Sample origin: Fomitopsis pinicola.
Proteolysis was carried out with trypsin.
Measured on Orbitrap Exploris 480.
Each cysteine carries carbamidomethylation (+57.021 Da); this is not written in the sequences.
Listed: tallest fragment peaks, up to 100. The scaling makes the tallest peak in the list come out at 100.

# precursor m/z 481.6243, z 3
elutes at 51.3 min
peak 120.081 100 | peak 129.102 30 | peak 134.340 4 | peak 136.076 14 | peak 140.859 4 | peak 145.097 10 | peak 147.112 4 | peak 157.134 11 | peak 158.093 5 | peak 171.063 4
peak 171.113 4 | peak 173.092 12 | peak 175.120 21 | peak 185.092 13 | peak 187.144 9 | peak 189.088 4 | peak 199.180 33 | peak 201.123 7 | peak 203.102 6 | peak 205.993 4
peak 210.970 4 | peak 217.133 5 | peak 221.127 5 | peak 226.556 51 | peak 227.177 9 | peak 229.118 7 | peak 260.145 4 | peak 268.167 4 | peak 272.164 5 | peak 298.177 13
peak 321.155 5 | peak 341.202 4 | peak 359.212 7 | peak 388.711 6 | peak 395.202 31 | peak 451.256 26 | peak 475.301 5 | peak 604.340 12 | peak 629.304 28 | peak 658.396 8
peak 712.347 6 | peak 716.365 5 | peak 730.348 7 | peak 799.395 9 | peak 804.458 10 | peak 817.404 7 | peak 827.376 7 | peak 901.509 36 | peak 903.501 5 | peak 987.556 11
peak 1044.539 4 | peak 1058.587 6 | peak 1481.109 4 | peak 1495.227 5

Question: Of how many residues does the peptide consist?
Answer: Its length is 13 residues.

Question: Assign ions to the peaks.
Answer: 147.112 y1 +K, 475.301 y4 +ATR, 604.340 y5 +E, 359.212 y6 2+ +L, 804.458 y7 +S, 901.509 y8 +P, 451.256 y8 2+, 227.177 b2 +LL, 129.102 y1-H2O, 199.180 a2, 298.177 internal LPS

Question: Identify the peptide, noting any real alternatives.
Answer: LLTTLPSLEATRK, 0.99
Probably mixed in: MKVEIDTFSGYR (3+, m/z 482.57): 175.120 y1, 260.145 b2, 395.202 y3, 629.304 y5, 716.365 b6, 730.348 y6